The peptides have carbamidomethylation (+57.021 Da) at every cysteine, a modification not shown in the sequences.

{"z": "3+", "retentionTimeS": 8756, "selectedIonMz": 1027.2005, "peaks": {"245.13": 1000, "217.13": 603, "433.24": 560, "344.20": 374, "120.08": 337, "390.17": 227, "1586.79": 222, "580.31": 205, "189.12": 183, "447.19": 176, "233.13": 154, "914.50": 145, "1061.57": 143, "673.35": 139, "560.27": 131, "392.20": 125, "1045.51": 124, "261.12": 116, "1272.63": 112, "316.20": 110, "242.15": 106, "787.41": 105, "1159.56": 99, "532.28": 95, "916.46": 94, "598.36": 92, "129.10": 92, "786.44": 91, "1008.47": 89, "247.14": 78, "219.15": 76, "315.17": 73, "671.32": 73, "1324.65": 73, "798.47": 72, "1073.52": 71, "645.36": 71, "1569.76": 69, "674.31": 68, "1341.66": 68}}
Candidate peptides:
* EEDTSLKLENLSLNPYEGLLLQFPFVA (highly likely)
Modified residues: none
Share of listed intensity explained: 52%
Measured neutral mass: 3078.580 Da
Order taken from the database: E1-L8, S12-N14, P15-L19, L20-Q22, P24-F25, V26-A27
Annotation: 433.24 (y(4)), 344.20 (PFV internal), 120.08 (Imm-F), 390.17 (PYE internal), 1586.79 (b(14)), 580.31 (y(5)), 189.12 (y(2)), 447.19 (PYEG internal), 673.35 (PYEGLL internal), 560.27 (PYEGL internal), 392.20 (FPF internal), 1045.51 (b(9)), 1272.63 (b(11)), 1159.56 (b(10)), 916.46 (b(8)), 1008.47 (b(18)-17(2+)), 315.17 (NLS internal), 671.32 (b(12)-18(2+)), 1073.52 (b(19)(2+)), 1569.76 (b(14)-17), 1341.66 (b(12)-18)

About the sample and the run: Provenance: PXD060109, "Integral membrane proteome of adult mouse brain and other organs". The sample was prepared from Mus musculus. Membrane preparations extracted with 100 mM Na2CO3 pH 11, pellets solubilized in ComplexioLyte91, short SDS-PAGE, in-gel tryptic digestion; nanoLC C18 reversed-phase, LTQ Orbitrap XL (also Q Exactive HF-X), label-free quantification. Sample details: genotype: wild type; material: spleen; extract: integral membrane fraction (carbonate-extracted); time: adult. The proteins were cleaved with trypsin.